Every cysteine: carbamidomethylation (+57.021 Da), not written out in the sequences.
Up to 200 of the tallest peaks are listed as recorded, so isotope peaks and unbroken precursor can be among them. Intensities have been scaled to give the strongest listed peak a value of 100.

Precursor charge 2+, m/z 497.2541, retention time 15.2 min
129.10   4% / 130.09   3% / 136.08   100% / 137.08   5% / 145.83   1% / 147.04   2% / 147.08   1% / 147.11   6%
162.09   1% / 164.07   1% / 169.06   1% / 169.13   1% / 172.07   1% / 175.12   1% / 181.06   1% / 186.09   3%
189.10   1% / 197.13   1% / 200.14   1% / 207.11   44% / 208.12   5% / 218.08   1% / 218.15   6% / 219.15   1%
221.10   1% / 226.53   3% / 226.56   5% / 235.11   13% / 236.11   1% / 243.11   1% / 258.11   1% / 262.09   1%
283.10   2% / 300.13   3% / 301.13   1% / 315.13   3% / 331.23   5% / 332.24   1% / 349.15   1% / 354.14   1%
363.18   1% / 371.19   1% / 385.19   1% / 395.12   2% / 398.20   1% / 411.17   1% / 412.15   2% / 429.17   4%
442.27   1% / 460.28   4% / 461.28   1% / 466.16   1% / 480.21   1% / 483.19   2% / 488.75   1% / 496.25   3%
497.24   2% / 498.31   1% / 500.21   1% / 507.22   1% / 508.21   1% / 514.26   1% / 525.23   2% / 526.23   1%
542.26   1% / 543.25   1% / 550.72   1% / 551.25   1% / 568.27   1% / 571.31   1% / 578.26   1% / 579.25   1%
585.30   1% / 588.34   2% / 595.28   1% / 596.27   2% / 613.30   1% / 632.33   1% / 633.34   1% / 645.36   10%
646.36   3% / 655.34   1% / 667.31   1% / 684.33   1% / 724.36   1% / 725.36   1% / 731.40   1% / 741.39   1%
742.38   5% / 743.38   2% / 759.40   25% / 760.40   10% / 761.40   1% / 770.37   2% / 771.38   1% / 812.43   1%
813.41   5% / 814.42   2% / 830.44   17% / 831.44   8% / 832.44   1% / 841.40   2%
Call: YANGQELAK - 99%
Molecular formula: C43H68N12O15; Theoretical neutral mass: 992.4927 Da; Precursor mass error: +0.9 ppm; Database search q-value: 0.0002; Protein match: fumarate reductase (NADH) (FOMPIDRAFT_1025451, S8FCR1); Position in protein: 333-341
Annotation: 129.10 (y1-H2O), 130.09 (y1-NH3), 136.08 (Y immonium), 137.08 (Y immonium isotope), 147.11 (y1), 172.07 (int. NG), 186.09 (int. AN), 200.14 (y2-H2O), 207.11 (a2), 208.12 (a2 isotope), 218.15 (y2), 219.15 (y2 isotope), 235.11 (b2), 236.11 (b2 isotope), 243.11 (int. ANG), 258.11 (int. QE), 300.13 (int. NGQ), 315.13 (int. GQE), 331.23 (y3), 332.24 (y3 isotope), 349.15 (b3), 371.19 (int. QEL), 429.17 (int. NGQE), 442.27 (y4-H2O), 460.28 (y4), 461.28 (y4 isotope), 488.75 (prec-NH3++), 571.31 (y5-NH3), 588.34 (y5), 645.36 (y6), 646.36 (y6 isotope), 741.39 (y7-H2O), 742.38 (y7-NH3), 743.38 (y7-NH3 isotope), 759.40 (y7), 760.40 (y7 isotope), 761.40 (y7 2nd isotope), 812.43 (y8-H2O), 813.41 (y8-NH3), 814.42 (y8-NH3 isotope), 830.44 (y8), 831.44 (y8 isotope), 832.44 (y8 2nd isotope)

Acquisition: This one is from Fomitopsis pinicola. Proteolysis was carried out with trypsin. The peptides were measured on Orbitrap Exploris 480.